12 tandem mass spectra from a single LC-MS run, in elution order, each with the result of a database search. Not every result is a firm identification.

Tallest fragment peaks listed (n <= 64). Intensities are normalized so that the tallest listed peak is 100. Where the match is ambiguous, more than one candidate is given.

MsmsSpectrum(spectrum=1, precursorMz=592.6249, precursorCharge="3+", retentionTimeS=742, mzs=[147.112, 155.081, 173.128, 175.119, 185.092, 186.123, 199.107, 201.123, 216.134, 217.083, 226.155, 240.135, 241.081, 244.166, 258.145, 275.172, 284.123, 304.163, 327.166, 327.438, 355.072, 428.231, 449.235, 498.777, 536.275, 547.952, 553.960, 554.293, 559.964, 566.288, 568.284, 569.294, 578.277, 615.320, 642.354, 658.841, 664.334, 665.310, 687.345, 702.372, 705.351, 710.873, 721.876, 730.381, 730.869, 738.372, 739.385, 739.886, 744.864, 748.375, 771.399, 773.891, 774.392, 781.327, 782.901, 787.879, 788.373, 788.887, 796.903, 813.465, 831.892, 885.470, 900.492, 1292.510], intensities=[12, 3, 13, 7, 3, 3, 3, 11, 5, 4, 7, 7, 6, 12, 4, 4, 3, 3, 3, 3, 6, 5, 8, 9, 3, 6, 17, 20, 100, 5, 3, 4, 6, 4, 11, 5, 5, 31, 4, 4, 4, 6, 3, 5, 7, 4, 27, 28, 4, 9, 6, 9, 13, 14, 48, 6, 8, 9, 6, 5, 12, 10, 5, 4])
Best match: LSSLRASTS[Phospho]KSESSQK
Est. probability: 0.35
Next best: LSSLRAS[Phospho]TSKSESSQK - 0.30; LSSLRAST[Phospho]SKSESSQK - 0.25; LSS[Phospho]LRASTSKSESSQK - 0.05
The fragments leave the site open.
Species: Mus musculus
Fragment annotation for the leading candidate:
m/z 147.11: y1
m/z 173.13: a2
m/z 201.12: b2
m/z 216.13: internal-KS
m/z 217.08: internal-SE
m/z 258.15: y2-NH3
m/z 275.17: y2
m/z 449.24: y4
m/z 559.96: parent-H3PO4 3+
m/z 578.28: y5
m/z 658.84: b13-H3PO4 2+
m/z 665.31: y6
m/z 739.39: y14-H3PO4 2+
m/z 739.89: y14-H3PO4 2+ 13C
m/z 744.86: y13 2+
m/z 782.90: y15-H3PO4 2+
m/z 788.37: y14 2+
m/z 831.89: y15 2+
m/z 885.47: b9-H3PO4

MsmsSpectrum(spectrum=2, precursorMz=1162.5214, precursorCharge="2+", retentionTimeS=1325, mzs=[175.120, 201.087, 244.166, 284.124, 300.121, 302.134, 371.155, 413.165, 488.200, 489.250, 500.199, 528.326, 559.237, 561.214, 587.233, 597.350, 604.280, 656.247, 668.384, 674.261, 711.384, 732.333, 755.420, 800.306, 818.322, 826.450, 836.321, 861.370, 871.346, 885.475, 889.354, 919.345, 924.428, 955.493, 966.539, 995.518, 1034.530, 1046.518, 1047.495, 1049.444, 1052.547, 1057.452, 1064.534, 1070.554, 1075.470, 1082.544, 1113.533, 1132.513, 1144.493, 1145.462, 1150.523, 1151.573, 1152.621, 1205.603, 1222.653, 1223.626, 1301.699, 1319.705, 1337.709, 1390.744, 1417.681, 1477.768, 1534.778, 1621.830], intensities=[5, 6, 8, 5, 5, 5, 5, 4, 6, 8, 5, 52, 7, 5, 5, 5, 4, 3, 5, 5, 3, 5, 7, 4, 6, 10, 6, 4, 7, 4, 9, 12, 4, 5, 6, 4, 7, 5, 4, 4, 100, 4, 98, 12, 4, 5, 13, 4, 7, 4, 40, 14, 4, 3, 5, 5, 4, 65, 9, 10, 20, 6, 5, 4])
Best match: AETSESSGSAPAVPEASAS[Phospho]PKQR
Est. probability: 0.99
PTMs: phosphorylation on S19; Elemental formula: C91H151N28O41P; Species: Mus musculus
Fragment annotation:
m/z 175.12: y1
m/z 201.09: b2
m/z 284.12: b3-H2O
m/z 302.13: b3
m/z 371.16: b4-H2O
m/z 500.20: b5-H2O
m/z 528.33: y4
m/z 587.23: b6-H2O
m/z 597.35: y5-H3PO4
m/z 668.38: y6-H3PO4
m/z 674.26: b7-H2O
m/z 755.42: y7-H3PO4
m/z 818.32: b9-H2O
m/z 826.45: y8-H3PO4
m/z 836.32: b9
m/z 889.35: b10-H2O
m/z 924.43: y8
m/z 955.49: y9-H3PO4
m/z 1052.55: y10-H3PO4
m/z 1057.45: b12-H2O
m/z 1113.53: parent-H3PO4 2+
m/z 1132.51: y10-H2O
m/z 1150.52: y10
m/z 1222.65: y12-H3PO4
m/z 1319.71: y13-H3PO4
m/z 1390.74: y14-H3PO4
m/z 1417.68: y13
m/z 1477.77: y15-H3PO4
m/z 1534.78: y16-H3PO4
m/z 1621.83: y17-H3PO4

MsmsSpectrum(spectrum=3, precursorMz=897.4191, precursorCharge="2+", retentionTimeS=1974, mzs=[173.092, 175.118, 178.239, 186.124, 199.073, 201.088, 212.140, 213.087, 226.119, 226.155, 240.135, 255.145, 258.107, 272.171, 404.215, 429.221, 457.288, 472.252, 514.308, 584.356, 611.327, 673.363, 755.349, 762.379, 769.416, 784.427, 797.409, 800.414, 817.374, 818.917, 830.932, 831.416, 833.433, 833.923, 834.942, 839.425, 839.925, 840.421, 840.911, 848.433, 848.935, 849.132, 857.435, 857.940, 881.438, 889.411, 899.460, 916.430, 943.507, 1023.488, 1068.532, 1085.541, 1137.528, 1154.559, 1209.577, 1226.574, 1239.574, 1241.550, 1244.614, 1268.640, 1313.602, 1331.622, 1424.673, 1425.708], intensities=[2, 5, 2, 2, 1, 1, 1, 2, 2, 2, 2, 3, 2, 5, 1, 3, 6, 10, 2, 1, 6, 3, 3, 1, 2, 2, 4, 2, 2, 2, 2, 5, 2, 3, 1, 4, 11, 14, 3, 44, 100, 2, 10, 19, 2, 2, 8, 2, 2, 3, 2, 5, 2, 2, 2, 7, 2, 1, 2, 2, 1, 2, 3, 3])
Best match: GAGSRLS[Phospho]WPESEGKPR
Est. probability: 0.98
PTMs: phosphorylation on S7; Elemental formula: C73H117N24O27P; Species: Mus musculus
Fragment annotation:
m/z 175.12: y1
m/z 255.15: y2-NH3
m/z 272.17: y2
m/z 429.22: b5
m/z 457.29: y4
m/z 611.33: b7-H3PO4
m/z 673.36: y6
m/z 797.41: b8-H3PO4
m/z 848.43: parent-H3PO4 2+
m/z 899.46: y8
m/z 1085.54: y9
m/z 1154.56: y10-H3PO4
m/z 1239.57: b12-H3PO4

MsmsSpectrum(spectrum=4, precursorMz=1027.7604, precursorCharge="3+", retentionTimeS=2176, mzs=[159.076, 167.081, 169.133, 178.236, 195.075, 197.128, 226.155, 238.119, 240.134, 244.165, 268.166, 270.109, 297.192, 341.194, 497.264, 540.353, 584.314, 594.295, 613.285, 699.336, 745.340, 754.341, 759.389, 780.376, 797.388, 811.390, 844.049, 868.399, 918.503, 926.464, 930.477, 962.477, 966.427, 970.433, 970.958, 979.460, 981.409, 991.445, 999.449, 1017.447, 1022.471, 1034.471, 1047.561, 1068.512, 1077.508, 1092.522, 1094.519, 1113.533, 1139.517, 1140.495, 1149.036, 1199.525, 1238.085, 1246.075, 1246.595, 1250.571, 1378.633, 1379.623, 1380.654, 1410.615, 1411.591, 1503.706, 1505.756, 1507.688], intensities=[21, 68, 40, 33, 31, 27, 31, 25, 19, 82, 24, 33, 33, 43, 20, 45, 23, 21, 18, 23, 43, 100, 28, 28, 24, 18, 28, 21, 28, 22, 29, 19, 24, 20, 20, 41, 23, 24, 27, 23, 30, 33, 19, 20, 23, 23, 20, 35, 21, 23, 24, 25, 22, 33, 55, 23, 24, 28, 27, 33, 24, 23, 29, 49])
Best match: TGEPS[Phospho]PPHDVLHEPPDTVS[Phospho]DDDKDHGK
Est. probability: 0.55
Next best: TGEPS[Phospho]PPHDVLHEPPDT[Phospho]VSDDDKDHGK - 0.25; T[Phospho]GEPSPPHDVLHEPPDTVS[Phospho]DDDKDHGK - 0.05
The fragments leave the site open.
Species: Mus musculus
Fragment annotation for the leading candidate:
m/z 159.08: b2
m/z 270.11: b3-H2O
m/z 341.19: y3
m/z 584.31: y5
m/z 699.34: y6
m/z 754.34: y14-H3PO4 2+
m/z 999.45: b10-H3PO4
m/z 1378.63: b13-H3PO4
m/z 1410.62: y13-H3PO4
m/z 1507.69: y14-H3PO4

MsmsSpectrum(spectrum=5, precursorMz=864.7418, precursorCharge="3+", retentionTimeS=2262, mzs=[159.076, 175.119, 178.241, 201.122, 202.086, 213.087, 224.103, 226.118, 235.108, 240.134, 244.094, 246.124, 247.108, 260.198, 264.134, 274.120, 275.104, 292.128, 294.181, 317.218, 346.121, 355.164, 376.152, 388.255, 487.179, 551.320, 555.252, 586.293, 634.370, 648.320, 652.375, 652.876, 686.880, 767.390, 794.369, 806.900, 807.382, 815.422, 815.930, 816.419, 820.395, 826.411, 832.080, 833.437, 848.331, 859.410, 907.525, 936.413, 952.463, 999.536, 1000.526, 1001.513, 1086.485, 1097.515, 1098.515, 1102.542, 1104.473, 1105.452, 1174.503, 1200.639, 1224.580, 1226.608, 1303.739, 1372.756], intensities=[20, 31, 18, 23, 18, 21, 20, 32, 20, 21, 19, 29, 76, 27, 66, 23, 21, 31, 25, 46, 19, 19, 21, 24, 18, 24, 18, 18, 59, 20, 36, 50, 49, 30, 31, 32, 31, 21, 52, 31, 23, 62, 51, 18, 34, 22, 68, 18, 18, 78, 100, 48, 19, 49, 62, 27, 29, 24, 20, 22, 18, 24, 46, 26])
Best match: QYTEDNDQKS[Phospho]PGNKGSLVYAGIK
Est. probability: 0.90
PTMs: phosphorylation on S10; Elemental formula: C108H171N30O42P; Species: Mus musculus
Fragment annotation:
m/z 260.20: y2
m/z 264.13: a2
m/z 274.12: b2-H2O
m/z 275.10: b2-NH3
m/z 292.13: b2
m/z 317.22: y3
m/z 376.15: b3-NH3
m/z 388.26: y4
m/z 551.32: y5
m/z 652.38: y13 2+
m/z 652.88: y13 2+ 13C
m/z 686.88: y14-H3PO4 2+
m/z 832.08: parent-H3PO4 3+
m/z 907.53: y9
m/z 1104.47: b9-H2O
m/z 1105.45: b9-NH3
m/z 1303.74: y13
m/z 1372.76: y14-H3PO4

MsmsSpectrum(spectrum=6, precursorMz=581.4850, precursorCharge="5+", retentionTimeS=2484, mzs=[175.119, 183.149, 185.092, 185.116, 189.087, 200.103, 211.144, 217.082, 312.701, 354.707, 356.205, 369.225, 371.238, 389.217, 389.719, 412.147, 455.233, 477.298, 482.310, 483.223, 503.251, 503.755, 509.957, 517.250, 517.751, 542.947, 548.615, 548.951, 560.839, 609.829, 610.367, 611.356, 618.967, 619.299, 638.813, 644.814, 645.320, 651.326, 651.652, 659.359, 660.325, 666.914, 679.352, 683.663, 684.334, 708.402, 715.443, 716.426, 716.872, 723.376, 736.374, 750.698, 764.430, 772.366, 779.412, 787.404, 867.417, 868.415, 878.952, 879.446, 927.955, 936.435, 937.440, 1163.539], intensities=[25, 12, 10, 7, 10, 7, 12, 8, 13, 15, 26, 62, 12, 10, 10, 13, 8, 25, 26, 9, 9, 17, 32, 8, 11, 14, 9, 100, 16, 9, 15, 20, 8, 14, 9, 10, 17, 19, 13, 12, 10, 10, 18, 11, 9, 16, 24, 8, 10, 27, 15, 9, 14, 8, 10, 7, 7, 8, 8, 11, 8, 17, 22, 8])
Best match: LADVSAPSGGPPPPHS[Phospho]PYSGPPSRGSPVR
Est. probability: 0.25
Next best: LADVSAPSGGPPPPHSPYSGPPSRGS[Phospho]PVR - 0.15; LADVSAPSGGPPPPHSPY[Phospho]SGPPSRGSPVR - 0.05
The fragments leave the site open.
Fragment annotation for the leading candidate:
m/z 175.12: y1
m/z 371.24: y3
m/z 618.97: y17 3+
m/z 619.30: y17 3+ 13C
m/z 683.66: y19 3+
m/z 723.38: b8-H2O
m/z 750.70: y22 3+
m/z 878.95: y17-H3PO4 2+
m/z 879.45: y17-H3PO4 2+ 13C

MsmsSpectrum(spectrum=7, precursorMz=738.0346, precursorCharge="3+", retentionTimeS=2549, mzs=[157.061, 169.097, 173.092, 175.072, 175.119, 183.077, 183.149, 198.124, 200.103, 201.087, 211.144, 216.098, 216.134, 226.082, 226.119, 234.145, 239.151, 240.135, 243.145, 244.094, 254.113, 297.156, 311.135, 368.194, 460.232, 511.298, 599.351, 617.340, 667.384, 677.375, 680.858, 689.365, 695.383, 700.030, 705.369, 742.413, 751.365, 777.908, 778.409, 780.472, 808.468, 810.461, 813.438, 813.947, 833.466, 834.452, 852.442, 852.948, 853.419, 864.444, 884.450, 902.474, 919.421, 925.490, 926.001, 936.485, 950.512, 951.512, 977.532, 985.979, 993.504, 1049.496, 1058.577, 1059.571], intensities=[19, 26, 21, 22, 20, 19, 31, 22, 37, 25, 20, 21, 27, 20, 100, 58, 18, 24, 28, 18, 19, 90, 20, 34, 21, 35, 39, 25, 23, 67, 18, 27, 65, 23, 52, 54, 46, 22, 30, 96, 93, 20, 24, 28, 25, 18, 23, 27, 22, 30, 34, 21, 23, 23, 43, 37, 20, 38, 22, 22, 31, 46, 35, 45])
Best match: KNS[Phospho]VSINRPAMSASEVNISK
Est. probability: 0.35
Next best: KNSVSINRPAMS[Phospho]ASEVNISK - 0.25; KNSVSINRPAMSAS[Phospho]EVNISK - 0.20; KNSVS[Phospho]INRPAMSASEVNISK - 0.05
The fragments leave the site open.
Species: Mus musculus
Fragment annotation for the leading candidate:
m/z 216.13: y2-H2O
m/z 226.12: b2-NH3
m/z 234.15: y2
m/z 243.15: b2
m/z 705.37: parent-H3PO4 3+
m/z 852.44: y16 2+
m/z 852.95: y16 2+ 13C
m/z 884.45: b17-H3PO4 2+
m/z 936.49: y18-H3PO4 2+
m/z 993.50: y19-H3PO4 2+

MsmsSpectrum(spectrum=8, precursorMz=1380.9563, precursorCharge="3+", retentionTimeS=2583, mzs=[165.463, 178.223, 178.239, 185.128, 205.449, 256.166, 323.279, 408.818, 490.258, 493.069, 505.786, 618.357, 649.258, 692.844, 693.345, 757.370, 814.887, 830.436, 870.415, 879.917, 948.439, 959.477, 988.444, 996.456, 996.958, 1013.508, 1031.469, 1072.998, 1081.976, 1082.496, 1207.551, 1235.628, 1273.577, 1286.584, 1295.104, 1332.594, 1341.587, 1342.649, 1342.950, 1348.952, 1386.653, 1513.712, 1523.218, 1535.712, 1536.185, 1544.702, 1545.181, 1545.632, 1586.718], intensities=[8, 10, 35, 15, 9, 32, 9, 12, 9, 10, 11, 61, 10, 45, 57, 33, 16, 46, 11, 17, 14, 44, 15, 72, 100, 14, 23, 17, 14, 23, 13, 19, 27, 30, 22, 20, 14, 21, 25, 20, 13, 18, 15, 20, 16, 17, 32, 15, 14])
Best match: LAAAQGQTSQGPTQDGGALETS[Phospho]PHEDEPRGDEPDVASVSR
Est. probability: 0.75
Next best: LAAAQGQTSQGPTQDGGALET[Phospho]SPHEDEPRGDEPDVASVSR - 0.10
The fragments leave the site open.
Fragment annotation for the leading candidate:
m/z 185.13: b2
m/z 256.17: b3
m/z 618.36: y6
m/z 692.84: y13 2+
m/z 693.35: y13 2+ 13C
m/z 757.37: y14 2+
m/z 814.89: y15 2+
m/z 830.44: y8
m/z 959.48: y9
m/z 996.46: y18 2+
m/z 996.96: y18 2+ 13C
m/z 1013.51: b11
m/z 1295.10: y25-H3PO4 2+
m/z 1513.71: y14

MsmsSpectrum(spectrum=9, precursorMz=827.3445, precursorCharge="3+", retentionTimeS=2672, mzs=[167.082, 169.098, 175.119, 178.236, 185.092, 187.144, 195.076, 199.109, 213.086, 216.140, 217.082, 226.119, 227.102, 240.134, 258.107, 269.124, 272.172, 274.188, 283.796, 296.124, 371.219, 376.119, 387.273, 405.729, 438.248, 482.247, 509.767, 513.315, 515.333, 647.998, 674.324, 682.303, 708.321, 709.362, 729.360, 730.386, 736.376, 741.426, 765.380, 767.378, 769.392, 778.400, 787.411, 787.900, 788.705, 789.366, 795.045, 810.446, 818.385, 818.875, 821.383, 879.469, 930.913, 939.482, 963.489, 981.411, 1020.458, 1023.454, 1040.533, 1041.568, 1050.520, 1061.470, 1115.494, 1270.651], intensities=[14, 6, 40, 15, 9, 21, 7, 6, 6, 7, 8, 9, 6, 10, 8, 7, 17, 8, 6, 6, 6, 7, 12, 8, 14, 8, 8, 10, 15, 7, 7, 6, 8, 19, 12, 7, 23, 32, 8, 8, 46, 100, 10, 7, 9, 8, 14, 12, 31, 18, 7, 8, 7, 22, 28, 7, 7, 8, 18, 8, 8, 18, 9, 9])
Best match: TLKES[Phospho]DSAEGDETES[Phospho]PEQLVR
Est. probability: 0.35
Next best: TLKESDS[Phospho]AEGDETES[Phospho]PEQLVR - 0.30; T[Phospho]LKESDSAEGDETES[Phospho]PEQLVR - 0.25
The fragments leave the site open.
Fragment annotation for the leading candidate:
m/z 175.12: y1
m/z 187.14: a2
m/z 258.11: internal-AEG
m/z 274.19: y2
m/z 371.22: y6 2+
m/z 387.27: y3
m/z 405.73: y7-H3PO4 2+
m/z 515.33: y4
m/z 741.43: y6
m/z 810.45: y7-H3PO4
m/z 939.48: y8-H3PO4
m/z 1020.46: y8-NH3
m/z 1040.53: y9-H3PO4
m/z 1115.49: b11-H3PO4

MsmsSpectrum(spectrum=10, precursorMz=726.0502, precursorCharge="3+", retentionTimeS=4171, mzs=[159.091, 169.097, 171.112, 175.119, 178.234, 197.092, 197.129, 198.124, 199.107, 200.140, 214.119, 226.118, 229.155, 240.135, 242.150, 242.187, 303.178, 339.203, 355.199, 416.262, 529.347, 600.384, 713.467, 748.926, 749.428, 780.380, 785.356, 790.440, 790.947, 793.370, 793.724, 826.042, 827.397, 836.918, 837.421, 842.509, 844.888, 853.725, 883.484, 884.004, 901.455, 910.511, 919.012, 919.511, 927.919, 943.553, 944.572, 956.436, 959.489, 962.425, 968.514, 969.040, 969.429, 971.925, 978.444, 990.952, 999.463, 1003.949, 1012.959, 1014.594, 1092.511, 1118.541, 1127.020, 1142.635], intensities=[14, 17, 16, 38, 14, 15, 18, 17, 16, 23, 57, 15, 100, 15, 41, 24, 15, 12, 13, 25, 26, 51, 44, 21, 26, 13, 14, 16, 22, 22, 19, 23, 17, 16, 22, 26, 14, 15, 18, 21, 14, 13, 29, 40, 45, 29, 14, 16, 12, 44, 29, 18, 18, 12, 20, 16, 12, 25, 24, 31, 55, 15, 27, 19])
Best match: AAVASVT[Phospho]PEKQATELALLQR
Est. probability: 0.95
PTMs: phosphorylation on T7; Elemental formula: C91H159N26O33P; Species: Mus musculus
Fragment annotation:
m/z 175.12: y1
m/z 242.15: b3
m/z 303.18: y2
m/z 355.20: internal-PEK
m/z 416.26: y3
m/z 529.35: y4
m/z 600.38: y5
m/z 713.47: y6
m/z 748.93: y13 2+
m/z 749.43: y13 2+ 13C
m/z 790.44: y14-H3PO4 2+
m/z 790.95: y14-H3PO4 2+ 13C
m/z 842.51: y7
m/z 919.01: y17-H3PO4 2+
m/z 919.51: y17-H3PO4 2+ 13C
m/z 943.55: y8
m/z 959.49: y17-NH3 2+
m/z 1014.59: y9

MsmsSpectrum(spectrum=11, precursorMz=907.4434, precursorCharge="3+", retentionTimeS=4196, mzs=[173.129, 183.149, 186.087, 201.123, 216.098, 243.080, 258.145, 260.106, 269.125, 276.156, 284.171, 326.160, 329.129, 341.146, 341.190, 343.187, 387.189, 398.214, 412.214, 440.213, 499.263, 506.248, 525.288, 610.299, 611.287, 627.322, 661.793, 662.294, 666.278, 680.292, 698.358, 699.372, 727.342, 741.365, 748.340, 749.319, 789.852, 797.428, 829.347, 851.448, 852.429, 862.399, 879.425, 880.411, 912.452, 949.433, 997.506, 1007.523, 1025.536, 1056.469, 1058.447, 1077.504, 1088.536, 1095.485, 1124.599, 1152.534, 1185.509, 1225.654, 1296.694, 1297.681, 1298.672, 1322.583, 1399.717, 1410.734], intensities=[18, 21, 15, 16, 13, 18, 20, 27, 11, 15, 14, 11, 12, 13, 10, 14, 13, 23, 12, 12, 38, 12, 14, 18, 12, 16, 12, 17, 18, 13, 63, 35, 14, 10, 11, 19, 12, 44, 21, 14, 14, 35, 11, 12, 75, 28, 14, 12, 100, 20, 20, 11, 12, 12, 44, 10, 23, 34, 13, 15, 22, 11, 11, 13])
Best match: WRS[Phospho]LGSLSQGSANATVLDVAQTGGHK
Est. probability: 0.95
PTMs: phosphorylation on S3; Elemental formula: C112H183N36O41P; Species: Mus musculus
Fragment annotation:
m/z 173.13: internal-SL-CO
m/z 186.09: internal-QG
m/z 201.12: internal-SL
m/z 216.10: internal-SQ
m/z 258.15: internal-LGS
m/z 284.17: y2
m/z 326.16: b2-NH3
m/z 341.19: y3
m/z 343.19: b2
m/z 398.21: y4
m/z 412.21: b3-H3PO4
m/z 499.26: y5
m/z 525.29: b4-H3PO4
m/z 610.30: y6-NH3
m/z 627.32: y6
m/z 680.29: b5
m/z 698.36: y7
m/z 748.34: b14 2+
m/z 749.32: b6-H2O
m/z 789.85: b15-H2O 2+
m/z 797.43: y8
m/z 862.40: b7-H2O
m/z 880.41: b7
m/z 912.45: y9
m/z 949.43: b8-H2O
m/z 997.51: b9-H3PO4
m/z 1007.52: y10-H2O
m/z 1025.54: y10
m/z 1077.50: b9-H2O
m/z 1095.49: b9
m/z 1124.60: y11
m/z 1152.53: b10
m/z 1225.65: y12
m/z 1296.69: y13
m/z 1410.73: y14

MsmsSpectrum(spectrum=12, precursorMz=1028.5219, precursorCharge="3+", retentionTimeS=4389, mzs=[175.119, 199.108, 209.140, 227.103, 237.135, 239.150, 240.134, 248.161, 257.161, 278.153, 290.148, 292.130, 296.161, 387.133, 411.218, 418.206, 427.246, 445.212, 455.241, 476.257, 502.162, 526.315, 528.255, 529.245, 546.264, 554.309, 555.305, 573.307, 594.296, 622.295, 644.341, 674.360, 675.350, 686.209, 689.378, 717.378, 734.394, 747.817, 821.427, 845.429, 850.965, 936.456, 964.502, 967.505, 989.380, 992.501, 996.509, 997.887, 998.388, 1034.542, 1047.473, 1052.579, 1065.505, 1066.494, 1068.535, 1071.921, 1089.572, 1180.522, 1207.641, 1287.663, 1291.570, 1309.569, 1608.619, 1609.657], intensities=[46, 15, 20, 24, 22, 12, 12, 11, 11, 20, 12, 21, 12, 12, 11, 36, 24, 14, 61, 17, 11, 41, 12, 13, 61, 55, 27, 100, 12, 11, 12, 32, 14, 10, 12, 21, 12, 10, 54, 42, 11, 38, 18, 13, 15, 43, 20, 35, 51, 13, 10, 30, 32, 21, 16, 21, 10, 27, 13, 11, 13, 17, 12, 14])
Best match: KQELANSSDVTLPDRPLS[Phospho]PPLTAPPTMK
Est. probability: 0.50
Fragment annotation:
m/z 239.15: b2-H2O
m/z 240.13: b2-NH3
m/z 257.16: b2
m/z 278.15: y2
m/z 476.26: y4
m/z 528.26: b10-NH3 2+
m/z 573.31: y5
m/z 644.34: y6
m/z 967.51: b18-H3PO4 2+
m/z 1052.58: y10

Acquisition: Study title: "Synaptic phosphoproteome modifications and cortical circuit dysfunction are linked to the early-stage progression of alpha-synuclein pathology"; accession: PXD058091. Taxon: Mus musculus. Sample conditions: strain: C57; material: sensorimotor cortex homogenate; treatment: monomeric alpha-synuclein (control); time: 3 months post-injection; extract: phosphopeptide enrichment (PolyMAC). Proteins were cut into peptides with trypsin. Spectra from Orbitrap Fusion Lumos, fragmentation method HCD.